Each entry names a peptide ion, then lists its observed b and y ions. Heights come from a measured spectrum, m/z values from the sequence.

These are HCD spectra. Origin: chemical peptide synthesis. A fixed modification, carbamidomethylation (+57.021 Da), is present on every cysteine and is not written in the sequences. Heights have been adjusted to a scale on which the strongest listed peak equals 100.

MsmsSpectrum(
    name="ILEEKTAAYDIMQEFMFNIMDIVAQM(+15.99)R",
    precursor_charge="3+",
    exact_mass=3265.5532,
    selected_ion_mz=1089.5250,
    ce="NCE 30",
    mz_array=[175.119, 227.175, 322.154, 356.218, 450.213, 485.261, 521.250, 567.787, 613.356, 620.318, 624.330, 677.336, 689.850, 714.403, 733.403, 753.879, 785.440, 816.391, 818.400, 848.429, 856.477, 891.935, 957.455, 979.470, 1019.541, 1088.010, 1092.554, 1134.568, 1144.552, 1206.597, 1247.652, 1353.665, 1378.692, 1484.706, 1506.751, 1631.774, 1635.793],
    intensity_array=[20, 25, 19, 10, 35, 13, 88, 28, 12, 52, 20, 1, 8, 14, 29, 14, 30, 1, 39, 49, 31, 11, 6, 100, 29, 4, 24, 46, 13, 42, 37, 30, 23, 14, 7, 6, 6],
    annotation=["y1", "b2", "y2", "b3", "y3", "b4", "y4", "b10 2+", "b5", "y5", "b11 2+", "y11 2+", "b12 2+", "b6", "y6", "b13 2+", "b7", "y13 2+", "b14 2+", "y7", "b8", "b15 2+", "b16 2+", "y8", "b9", "b18 2+", "y9", "b10", "b19 2+", "y10", "b11", "y11", "b12", "y12", "b13", "y13", "b14"]
)

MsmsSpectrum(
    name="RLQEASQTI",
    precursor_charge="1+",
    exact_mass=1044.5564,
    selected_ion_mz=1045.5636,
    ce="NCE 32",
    mz_array=[270.192, 398.251, 527.294, 598.331, 685.363, 813.421, 914.469],
    intensity_array=[13, 16, 100, 25, 21, 21, 32],
    annotation=["b2", "b3", "b4", "b5", "b6", "b7", "b8"]
)

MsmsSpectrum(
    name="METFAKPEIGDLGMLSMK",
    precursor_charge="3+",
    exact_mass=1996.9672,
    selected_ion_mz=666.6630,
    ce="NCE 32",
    mz_array=[147.113, 261.090, 278.153, 362.138, 365.185, 478.269, 609.310, 645.825, 666.331, 709.873, 745.391, 779.415, 869.449, 894.442, 934.434, 951.464, 1064.548, 1290.643],
    intensity_array=[61, 77, 32, 21, 26, 24, 21, 18, 76, 21, 17, 47, 44, 21, 56, 48, 22, 100],
    annotation=["y1", "b2", "y2", "b3", "y3", "y4", "y5", "y12 2+", "y6", "y13 2+", "y14 2+", "y7", "y16 2+", "y8", "b8", "y9", "y10", "y12"]
)

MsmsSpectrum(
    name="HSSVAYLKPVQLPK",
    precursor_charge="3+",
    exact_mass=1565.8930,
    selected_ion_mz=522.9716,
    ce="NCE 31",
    mz_array=[147.113, 225.098, 241.622, 244.166, 312.130, 323.153, 341.218, 357.250, 379.695, 405.266, 411.199, 443.743, 461.808, 482.236, 485.308, 492.269, 541.803, 543.340, 578.858, 584.377, 605.833, 628.392, 645.299, 662.375, 671.908, 681.429, 710.901, 715.424, 758.383, 809.524, 886.478, 922.608, 1082.599, 1085.672, 1156.709, 1210.658],
    intensity_array=[5, 14, 1, 47, 3, 1, 21, 7, 1, 8, 7, 1, 1, 28, 7, 2, 5, 3, 3, 5, 5, 2, 43, 8, 8, 100, 1, 18, 30, 14, 3, 4, 1, 2, 1, 1],
    annotation=["y1", "b2", "b5 2+", "y2", "b3", "b6 2+", "y6 2+", "y3", "b7 2+", "y7 2+", "b4", "b8 2+", "y8 2+", "b5", "y4", "b9 2+", "b10 2+", "y9 2+", "y10 2+", "y5", "b11 2+", "y11 2+", "b6", "b12 2+", "y12 2+", "y6", "b13 2+", "y13 2+", "b7", "y7", "b8", "y8", "b10", "y9", "y10", "b11"]
)

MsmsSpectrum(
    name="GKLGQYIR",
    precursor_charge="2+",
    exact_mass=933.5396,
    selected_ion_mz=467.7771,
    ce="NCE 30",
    mz_array=[175.119, 186.124, 288.203, 299.208, 356.229, 375.219, 439.266, 451.266, 484.288, 579.325, 636.346, 647.351, 749.430, 760.435],
    intensity_array=[9, 40, 3, 14, 1, 1, 7, 7, 1, 8, 84, 1, 100, 2],
    annotation=["y1", "b2", "y2", "b3", "b4", "y6 2+", "y7 2+", "y3", "b5", "y4", "y5", "b6", "y6", "b7"]
)

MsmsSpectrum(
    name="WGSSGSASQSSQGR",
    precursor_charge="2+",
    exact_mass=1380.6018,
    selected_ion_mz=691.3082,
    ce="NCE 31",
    mz_array=[175.119, 232.140, 244.108, 331.140, 360.199, 447.231, 475.194, 534.263, 569.758, 662.322, 749.354, 820.391, 907.423, 964.444, 1051.476, 1138.508, 1195.530],
    intensity_array=[12, 29, 37, 47, 13, 26, 12, 70, 25, 42, 100, 62, 45, 70, 56, 30, 52],
    annotation=["y1", "y2", "b2", "b3", "y3", "y4", "b5", "y5", "y12 2+", "y6", "y7", "y8", "y9", "y10", "y11", "y12", "y13"]
)

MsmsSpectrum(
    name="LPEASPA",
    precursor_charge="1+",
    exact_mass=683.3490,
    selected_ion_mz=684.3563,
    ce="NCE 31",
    mz_array=[187.108, 211.144, 274.140, 340.187, 411.224, 498.256, 571.272],
    intensity_array=[23, 9, 13, 18, 34, 100, 44],
    annotation=["y2", "b2", "y3", "b3", "b4", "b5", "y6"]
)

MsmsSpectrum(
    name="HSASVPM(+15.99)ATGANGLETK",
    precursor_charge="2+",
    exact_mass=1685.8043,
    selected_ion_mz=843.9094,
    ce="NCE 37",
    mz_array=[147.113, 225.098, 248.160, 296.135, 383.167, 482.236, 547.309, 661.352, 789.410, 961.495, 1205.583],
    intensity_array=[26, 100, 44, 39, 50, 41, 37, 7, 21, 7, 9],
    annotation=["y1", "b2", "y2", "b3", "b4", "b5", "y5", "y6", "y8", "y10", "y12"]
)

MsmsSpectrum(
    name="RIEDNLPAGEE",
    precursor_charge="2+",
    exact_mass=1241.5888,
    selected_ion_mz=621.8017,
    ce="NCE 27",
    mz_array=[148.060, 270.192, 277.103, 314.656, 334.124, 371.198, 399.235, 405.162, 419.725, 455.243, 483.754, 502.214, 514.262, 548.275, 615.298, 628.305, 741.389, 838.442, 909.479, 966.500, 1095.543],
    intensity_array=[22, 1, 3, 1, 9, 3, 2, 2, 6, 3, 3, 61, 4, 1, 3, 12, 100, 1, 30, 20, 17],
    annotation=["y1", "b2", "y2", "b5 2+", "y3", "b6 2+", "b3", "y4", "b7 2+", "b8 2+", "b9 2+", "y5", "b4", "b10 2+", "y6", "b5", "b6", "b7", "b8", "b9", "b10"]
)

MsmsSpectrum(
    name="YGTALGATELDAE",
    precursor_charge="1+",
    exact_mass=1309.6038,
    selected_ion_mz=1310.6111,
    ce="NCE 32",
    mz_array=[148.060, 219.098, 221.092, 322.140, 334.124, 393.177, 447.209, 506.261, 563.282, 576.251, 634.320, 677.299, 735.367, 864.410, 918.441, 977.494, 1092.521, 1163.558],
    intensity_array=[17, 38, 39, 100, 14, 97, 34, 54, 28, 10, 33, 9, 21, 19, 4, 5, 7, 5],
    annotation=["y1", "y2", "b2", "b3", "y3", "b4", "y4", "b5", "b6", "y5", "b7", "y6", "b8", "b9", "y9", "b10", "b11", "b12"]
)

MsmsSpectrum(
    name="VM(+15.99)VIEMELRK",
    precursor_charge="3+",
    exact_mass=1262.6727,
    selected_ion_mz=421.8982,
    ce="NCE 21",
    mz_array=[147.113, 208.653, 247.111, 303.214, 338.694, 346.180, 403.215, 416.298, 459.264, 459.758, 509.292, 545.341, 559.291, 582.809, 588.306, 676.381, 719.347, 805.424, 918.508],
    intensity_array=[3, 3, 22, 2, 13, 6, 6, 9, 4, 20, 100, 9, 2, 80, 9, 8, 1, 11, 4],
    annotation=["y1", "y3 2+", "b2", "y2", "y5 2+", "b3", "y6 2+", "y3", "b4", "y7 2+", "y8 2+", "y4", "b9 2+", "y9 2+", "b5", "y5", "b6", "y6", "y7"]
)